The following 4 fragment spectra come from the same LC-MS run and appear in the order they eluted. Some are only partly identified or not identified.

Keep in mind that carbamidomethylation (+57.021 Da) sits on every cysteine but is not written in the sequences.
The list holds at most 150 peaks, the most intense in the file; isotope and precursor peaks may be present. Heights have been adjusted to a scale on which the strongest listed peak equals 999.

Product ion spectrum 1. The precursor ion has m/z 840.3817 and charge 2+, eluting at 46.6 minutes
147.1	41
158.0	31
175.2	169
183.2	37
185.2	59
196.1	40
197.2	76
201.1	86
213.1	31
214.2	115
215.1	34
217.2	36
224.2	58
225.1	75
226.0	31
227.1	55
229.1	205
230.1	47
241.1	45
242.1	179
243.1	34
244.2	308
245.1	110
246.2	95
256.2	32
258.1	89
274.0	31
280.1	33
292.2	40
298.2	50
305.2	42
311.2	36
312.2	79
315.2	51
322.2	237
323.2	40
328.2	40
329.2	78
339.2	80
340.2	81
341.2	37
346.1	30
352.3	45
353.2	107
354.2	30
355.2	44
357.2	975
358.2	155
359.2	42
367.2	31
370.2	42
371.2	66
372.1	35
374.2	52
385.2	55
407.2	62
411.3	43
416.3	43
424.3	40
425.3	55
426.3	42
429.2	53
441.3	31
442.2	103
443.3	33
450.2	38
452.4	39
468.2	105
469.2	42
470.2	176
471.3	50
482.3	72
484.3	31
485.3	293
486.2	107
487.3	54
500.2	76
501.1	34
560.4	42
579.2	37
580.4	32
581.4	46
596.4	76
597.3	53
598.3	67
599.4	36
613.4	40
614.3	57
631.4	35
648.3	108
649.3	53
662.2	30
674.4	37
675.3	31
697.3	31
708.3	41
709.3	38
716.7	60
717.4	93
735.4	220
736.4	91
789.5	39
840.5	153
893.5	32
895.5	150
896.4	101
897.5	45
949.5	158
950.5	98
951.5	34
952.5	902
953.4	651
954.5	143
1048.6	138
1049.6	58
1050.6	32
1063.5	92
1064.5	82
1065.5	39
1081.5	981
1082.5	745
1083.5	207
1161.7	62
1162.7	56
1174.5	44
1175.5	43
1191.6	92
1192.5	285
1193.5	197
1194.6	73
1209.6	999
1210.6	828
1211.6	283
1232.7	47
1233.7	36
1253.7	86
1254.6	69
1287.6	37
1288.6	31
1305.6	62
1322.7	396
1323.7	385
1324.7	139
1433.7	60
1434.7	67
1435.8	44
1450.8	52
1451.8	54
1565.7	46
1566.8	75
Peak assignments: 1209.6 [y9], 1081.5 [y8], 357.2 [b3], 952.5 [y7], 1210.6 [y9 M+1], 1082.5 [y8 M+1], 953.4 [y7 M+1], 1322.7 [y10], 1323.7 [y10 M+1], 485.3 [y3], 1192.5 [y9-17], 322.2 [y2], 735.4 [y5], 229.1 [b2], 1193.5 [y9-17 M+1], 470.2 [b4], 175.2 [y1], 358.2 [b3 M+1], 895.5 [y6], 648.3 [y4], 486.2 [y3 M+1], 468.2 [y3-17], 442.2 [a4], 896.4 [y6 M+1], 717.4 [y5-18], 1063.5 [y8-18], 1191.6 [y9-18], 736.4 [y5 M+1], 201.1 [a2], 340.2 [b3-17], 339.2 [b3-18], 329.2 [a3], 598.3 [b5], 1434.7 [y11-17 M+1], 1305.6 [y10-17], 1433.7 [y11-17], 649.3 [y4 M+1], 471.3 [b4 M+1], 581.4 [b5-17], 1565.7 [y12], 305.2 [y2-17], 469.2 [y3-17 M+1], 452.4 [b4-18], 631.4 [y4-17]
Best match: IDQLQEGCSYYFR with an M+1 precursor (0.90)
Measured neutral mass: 1678.749 Da (M+1 peak)

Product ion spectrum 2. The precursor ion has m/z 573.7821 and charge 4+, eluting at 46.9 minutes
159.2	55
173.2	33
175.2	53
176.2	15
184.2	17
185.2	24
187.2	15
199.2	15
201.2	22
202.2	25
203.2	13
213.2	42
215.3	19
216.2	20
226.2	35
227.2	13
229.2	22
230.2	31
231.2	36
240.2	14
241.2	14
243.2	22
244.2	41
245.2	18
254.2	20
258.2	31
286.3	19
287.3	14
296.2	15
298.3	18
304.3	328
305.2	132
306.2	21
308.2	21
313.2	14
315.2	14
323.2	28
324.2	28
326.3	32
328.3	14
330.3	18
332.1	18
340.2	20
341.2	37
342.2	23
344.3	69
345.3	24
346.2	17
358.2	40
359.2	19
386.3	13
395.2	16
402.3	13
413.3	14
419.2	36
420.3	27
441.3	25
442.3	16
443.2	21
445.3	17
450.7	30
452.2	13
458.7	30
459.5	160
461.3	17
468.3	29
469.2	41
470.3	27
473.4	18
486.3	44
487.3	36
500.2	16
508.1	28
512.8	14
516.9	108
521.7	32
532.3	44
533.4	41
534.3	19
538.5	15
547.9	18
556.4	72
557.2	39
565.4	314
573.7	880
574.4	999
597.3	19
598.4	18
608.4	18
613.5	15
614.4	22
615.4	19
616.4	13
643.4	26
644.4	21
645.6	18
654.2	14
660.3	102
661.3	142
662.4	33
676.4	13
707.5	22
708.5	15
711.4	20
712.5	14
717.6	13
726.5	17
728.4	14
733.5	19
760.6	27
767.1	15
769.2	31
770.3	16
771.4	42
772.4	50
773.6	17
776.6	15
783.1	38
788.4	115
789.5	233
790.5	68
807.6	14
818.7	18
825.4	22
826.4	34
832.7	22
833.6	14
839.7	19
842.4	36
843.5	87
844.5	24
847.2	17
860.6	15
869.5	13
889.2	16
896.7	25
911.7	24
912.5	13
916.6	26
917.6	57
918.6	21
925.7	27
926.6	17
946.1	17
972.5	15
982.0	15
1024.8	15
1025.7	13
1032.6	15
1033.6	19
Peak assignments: -
Best match: none found
Measured neutral mass: 2291.099 Da

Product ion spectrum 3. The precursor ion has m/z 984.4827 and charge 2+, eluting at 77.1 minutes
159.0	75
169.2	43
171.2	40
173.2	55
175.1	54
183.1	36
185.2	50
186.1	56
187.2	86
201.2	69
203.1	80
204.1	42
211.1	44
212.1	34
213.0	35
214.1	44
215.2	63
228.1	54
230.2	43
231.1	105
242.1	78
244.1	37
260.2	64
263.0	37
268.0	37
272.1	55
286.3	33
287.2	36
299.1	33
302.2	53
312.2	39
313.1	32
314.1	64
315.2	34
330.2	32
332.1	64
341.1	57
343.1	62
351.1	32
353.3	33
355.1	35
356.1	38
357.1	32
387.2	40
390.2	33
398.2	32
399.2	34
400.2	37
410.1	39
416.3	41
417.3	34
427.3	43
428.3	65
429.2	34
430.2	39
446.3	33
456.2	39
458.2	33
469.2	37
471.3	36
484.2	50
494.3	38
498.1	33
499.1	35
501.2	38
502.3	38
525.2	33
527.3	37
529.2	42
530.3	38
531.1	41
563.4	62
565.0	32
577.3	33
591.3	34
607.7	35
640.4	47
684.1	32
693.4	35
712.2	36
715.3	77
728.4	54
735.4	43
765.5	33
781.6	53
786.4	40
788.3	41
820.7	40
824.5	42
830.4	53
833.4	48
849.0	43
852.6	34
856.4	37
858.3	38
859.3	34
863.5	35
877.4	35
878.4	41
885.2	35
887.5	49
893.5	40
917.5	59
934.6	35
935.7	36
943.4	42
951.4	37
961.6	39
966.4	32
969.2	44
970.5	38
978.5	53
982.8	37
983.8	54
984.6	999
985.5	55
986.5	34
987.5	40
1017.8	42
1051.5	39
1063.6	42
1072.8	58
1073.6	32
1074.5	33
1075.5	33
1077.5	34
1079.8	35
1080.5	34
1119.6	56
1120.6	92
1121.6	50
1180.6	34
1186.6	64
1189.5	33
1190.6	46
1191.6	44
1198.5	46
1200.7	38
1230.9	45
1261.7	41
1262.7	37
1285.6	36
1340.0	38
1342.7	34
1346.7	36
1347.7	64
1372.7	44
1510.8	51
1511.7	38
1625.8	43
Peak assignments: 1120.6 [y9], 159.0 [immonium W], 1347.7 [y11], 272.1 [b3], 175.1 [y1], 1510.8 [y12], 1121.6 [y9 M+1], 735.4 [b6], 416.3 [y3], 858.3 [y7], 1511.7 [y12 M+1], 244.1 [a3], 458.2 [b4]
Best match: AAEWYNIDFSLQNQLR (0.80)
Measured neutral mass: 1966.951 Da

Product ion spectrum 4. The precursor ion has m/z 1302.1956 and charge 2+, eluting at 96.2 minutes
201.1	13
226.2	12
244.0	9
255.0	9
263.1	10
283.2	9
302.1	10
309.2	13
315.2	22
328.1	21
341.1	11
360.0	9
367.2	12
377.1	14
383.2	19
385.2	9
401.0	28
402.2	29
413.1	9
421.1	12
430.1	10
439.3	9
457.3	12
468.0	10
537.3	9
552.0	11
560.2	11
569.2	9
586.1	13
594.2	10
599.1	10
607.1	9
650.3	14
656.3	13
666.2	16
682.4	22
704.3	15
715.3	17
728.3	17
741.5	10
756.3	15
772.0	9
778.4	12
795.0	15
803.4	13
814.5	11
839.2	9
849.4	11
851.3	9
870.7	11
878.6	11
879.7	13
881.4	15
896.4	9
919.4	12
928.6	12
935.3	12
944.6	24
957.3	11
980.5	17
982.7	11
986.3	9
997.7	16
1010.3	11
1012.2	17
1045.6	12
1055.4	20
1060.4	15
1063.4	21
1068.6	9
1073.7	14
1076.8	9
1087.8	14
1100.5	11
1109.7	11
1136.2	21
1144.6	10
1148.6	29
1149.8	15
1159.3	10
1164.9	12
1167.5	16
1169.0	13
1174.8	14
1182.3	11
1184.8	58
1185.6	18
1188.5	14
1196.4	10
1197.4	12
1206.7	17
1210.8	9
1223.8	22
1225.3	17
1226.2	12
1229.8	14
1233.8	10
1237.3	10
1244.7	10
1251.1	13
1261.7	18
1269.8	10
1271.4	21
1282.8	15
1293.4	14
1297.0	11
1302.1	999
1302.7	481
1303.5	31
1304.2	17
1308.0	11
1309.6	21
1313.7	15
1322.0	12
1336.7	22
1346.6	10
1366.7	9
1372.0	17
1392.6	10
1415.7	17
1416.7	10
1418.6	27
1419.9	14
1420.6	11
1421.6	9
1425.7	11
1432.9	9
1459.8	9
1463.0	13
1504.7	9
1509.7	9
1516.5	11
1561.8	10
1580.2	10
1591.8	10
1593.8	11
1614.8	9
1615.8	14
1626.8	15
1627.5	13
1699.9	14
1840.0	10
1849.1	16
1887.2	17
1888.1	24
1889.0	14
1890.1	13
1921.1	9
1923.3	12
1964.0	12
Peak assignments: -
Best match: unidentified
Measured neutral mass: 2602.377 Da

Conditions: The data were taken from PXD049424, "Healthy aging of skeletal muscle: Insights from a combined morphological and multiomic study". The analysed material came from Homo sapiens. Label-free proteomic profiling of healthy human skeletal muscle biopsies from two groups, to describe molecular differences in muscle under physiological conditions. The proteomes of the two groups were compared as part of a combined morphological, transcriptomic and proteomic study. The sample: material: skeletal muscle biopsy; clinical group: healthy (no neuromuscular disorder); extract: whole tissue protein lysate, tryptic digest. The peptides come from proteins digested with trypsin. These are HCD spectra acquired on Orbitrap Fusion Lumos. Fragment m/z values are accurate only to about 0.5.